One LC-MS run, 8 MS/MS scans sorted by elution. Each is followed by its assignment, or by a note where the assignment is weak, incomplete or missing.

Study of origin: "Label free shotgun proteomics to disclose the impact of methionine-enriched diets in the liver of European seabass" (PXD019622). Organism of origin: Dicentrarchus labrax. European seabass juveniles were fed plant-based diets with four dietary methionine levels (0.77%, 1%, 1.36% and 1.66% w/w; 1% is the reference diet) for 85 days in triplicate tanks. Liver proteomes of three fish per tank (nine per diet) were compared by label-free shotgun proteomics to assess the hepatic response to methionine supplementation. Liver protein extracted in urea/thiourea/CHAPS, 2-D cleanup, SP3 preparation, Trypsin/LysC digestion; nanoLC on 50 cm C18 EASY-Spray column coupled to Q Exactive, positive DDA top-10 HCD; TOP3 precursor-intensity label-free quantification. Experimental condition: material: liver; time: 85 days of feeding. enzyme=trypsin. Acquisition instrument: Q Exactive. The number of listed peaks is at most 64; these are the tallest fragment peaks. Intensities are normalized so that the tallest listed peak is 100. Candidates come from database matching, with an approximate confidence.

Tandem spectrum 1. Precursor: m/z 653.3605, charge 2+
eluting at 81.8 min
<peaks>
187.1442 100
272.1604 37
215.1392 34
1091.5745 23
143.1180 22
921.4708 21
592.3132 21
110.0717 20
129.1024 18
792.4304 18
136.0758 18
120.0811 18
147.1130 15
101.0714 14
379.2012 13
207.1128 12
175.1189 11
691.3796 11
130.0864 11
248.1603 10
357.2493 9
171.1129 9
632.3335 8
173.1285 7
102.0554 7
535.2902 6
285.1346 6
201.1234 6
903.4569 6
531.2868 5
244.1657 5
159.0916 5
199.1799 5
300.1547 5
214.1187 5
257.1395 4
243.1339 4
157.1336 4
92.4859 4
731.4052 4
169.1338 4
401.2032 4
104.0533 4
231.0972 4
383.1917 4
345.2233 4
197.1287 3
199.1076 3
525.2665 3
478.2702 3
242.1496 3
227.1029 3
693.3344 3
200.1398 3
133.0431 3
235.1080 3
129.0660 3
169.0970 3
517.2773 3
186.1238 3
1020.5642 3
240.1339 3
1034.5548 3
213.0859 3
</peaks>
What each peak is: none made
Peptide call: unknown

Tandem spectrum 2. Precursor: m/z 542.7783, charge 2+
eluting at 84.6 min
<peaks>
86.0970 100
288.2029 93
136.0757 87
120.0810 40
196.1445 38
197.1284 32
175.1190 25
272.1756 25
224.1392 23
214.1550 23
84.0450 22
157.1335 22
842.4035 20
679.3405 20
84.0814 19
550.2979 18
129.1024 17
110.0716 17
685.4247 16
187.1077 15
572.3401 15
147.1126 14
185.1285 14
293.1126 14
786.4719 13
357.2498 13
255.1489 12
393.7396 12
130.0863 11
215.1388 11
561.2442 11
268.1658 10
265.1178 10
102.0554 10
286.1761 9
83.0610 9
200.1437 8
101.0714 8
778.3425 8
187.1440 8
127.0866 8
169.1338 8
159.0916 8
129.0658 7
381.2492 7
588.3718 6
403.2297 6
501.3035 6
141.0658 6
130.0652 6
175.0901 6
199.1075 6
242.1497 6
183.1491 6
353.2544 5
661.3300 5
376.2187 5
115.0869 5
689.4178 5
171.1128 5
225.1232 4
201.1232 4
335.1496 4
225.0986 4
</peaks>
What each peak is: none made
Peptide call: unassigned
Some peaks fit a peptide that may have been co-isolated: ALTLIAGSPLK [z=2] - 147.1126 y1+ | 185.1285 b2+ | 286.1761 b3+ | 357.2498 y3+ | 501.3035 y5+ | 572.3401 y6+ | 685.4247 y7+

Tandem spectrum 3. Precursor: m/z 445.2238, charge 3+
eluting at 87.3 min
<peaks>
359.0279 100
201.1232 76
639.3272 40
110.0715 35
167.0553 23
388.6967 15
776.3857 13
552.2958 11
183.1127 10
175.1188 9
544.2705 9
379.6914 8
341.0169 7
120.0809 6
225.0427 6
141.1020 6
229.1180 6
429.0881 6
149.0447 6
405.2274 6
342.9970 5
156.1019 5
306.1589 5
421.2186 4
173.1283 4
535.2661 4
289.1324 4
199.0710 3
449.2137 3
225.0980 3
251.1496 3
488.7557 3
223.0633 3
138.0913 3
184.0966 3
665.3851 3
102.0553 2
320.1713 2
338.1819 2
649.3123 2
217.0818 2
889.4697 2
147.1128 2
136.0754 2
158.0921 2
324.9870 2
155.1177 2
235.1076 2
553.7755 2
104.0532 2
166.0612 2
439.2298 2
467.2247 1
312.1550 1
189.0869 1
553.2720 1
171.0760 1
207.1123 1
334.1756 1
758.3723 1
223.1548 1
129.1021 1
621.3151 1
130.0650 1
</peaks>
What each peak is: none made
Peptide call: unknown

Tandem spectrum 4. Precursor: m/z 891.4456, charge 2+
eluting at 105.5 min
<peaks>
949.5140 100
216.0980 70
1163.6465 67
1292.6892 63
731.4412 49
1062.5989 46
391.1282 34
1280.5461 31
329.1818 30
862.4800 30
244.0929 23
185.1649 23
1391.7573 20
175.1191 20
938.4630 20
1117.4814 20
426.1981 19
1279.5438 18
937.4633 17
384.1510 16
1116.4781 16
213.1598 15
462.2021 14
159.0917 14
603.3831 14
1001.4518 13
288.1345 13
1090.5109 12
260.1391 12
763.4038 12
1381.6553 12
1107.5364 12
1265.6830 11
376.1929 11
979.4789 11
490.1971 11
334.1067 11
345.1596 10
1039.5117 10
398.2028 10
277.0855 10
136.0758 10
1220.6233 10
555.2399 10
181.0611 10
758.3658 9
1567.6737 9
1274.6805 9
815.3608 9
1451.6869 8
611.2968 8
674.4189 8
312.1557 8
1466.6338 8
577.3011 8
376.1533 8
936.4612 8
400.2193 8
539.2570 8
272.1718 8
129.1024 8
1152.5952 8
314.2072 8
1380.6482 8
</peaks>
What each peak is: none made
Peptide call: not identified

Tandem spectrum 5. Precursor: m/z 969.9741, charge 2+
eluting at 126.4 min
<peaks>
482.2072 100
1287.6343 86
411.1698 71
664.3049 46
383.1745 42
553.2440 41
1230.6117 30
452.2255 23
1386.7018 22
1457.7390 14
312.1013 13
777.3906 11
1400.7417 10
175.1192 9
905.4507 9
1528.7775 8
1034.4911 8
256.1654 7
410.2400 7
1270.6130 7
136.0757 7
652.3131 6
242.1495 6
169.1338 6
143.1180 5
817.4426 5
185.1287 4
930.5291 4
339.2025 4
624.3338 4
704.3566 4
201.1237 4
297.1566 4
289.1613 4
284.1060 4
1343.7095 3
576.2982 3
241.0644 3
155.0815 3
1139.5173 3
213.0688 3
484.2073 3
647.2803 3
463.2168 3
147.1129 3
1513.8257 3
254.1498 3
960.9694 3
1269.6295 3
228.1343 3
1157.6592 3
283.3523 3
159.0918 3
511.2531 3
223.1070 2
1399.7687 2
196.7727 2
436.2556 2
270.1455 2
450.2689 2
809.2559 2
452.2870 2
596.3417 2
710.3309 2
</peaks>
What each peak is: none made
Peptide call: no peptide assigned

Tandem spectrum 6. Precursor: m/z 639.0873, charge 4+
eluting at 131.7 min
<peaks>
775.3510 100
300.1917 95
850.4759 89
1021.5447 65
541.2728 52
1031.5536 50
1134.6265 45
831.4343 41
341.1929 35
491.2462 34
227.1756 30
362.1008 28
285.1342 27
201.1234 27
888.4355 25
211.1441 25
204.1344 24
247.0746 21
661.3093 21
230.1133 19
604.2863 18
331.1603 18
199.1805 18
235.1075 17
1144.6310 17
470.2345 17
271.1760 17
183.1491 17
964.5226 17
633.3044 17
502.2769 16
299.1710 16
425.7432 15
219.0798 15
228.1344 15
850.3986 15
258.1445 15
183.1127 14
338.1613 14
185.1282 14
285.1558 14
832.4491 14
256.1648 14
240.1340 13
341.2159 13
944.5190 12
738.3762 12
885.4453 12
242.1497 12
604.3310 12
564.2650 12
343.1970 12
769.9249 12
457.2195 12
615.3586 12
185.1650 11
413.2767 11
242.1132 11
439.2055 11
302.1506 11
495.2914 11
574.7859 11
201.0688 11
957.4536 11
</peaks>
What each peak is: none made
Peptide call: no reliable match

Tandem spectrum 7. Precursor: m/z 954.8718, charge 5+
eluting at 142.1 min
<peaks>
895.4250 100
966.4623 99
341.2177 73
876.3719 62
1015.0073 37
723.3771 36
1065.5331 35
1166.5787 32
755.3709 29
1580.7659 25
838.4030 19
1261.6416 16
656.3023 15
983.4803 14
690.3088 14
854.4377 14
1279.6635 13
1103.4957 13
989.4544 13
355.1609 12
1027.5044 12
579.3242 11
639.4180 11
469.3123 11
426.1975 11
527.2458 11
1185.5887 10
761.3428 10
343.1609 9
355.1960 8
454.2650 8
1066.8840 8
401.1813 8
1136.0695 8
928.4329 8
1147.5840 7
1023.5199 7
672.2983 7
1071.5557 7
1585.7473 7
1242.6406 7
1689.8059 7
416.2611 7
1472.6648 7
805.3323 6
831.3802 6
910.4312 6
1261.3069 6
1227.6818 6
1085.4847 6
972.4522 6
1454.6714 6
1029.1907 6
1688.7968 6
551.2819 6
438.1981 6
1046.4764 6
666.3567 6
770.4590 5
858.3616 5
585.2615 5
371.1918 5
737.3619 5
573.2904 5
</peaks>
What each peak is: none made
Peptide call: no confident match

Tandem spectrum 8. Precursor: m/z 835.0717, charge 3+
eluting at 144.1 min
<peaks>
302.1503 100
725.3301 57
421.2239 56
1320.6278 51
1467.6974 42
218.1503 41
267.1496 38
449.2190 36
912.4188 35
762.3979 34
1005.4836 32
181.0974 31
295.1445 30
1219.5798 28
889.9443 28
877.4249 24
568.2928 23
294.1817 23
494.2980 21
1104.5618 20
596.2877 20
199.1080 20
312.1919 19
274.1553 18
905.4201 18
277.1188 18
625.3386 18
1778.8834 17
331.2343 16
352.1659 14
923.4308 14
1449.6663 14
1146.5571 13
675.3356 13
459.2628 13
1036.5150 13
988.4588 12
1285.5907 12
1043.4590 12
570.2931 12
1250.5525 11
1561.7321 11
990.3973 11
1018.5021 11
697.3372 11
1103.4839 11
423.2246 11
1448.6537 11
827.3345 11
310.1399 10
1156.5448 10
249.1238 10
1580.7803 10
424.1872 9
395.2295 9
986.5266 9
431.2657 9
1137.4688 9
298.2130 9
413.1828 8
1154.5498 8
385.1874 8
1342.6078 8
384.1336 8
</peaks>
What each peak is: none made
Peptide call: no reliable match